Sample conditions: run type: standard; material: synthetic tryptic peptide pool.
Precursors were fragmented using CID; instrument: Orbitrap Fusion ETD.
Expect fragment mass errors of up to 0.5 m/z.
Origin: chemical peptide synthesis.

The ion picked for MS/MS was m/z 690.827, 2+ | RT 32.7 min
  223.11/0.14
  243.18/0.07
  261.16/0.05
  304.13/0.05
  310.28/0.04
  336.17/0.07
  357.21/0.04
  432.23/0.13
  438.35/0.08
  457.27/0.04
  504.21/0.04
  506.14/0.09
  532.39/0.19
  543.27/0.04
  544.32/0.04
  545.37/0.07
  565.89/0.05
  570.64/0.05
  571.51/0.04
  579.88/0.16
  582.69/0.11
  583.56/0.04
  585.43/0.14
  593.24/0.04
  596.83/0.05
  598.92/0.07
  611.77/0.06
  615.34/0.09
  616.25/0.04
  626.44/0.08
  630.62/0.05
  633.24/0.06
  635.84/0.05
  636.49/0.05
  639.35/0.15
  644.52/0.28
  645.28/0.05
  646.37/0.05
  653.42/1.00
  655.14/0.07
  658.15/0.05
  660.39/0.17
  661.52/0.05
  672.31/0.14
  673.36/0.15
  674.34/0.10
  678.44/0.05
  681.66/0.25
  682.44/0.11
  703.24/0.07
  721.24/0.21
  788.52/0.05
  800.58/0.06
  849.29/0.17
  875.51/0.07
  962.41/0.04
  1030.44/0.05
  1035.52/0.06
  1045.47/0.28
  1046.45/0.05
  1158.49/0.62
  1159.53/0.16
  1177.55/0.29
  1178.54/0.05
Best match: SEEC[Carbamidomethyl]SQKPVLFG, 99%
Monoisotopic mass: 1379.6391 Da; Explained intensity: 56%; Backbone bonds with an ion: 9 of 11; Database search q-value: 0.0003; Cleavage: one end was not made by the enzyme
Fragment annotation: y2 at 223.11, y3 at 336.17, y8²⁺ at 438.35, b4 at 506.14, y5 at 532.39, b10²⁺ at 579.88, y10²⁺ at 582.69, b5 at 593.24, b11²⁺ at 653.42, y6 at 660.39, y6 iso1 at 661.52, precursor-H2O²⁺ at 681.66, b6-H2O at 703.24, b6 at 721.24, y7 at 788.52, b7 at 849.29, y8 at 875.51, y9 at 1035.52, b9 at 1045.47, b9 iso1 at 1046.45, b10 at 1158.49, b10 iso1 at 1159.53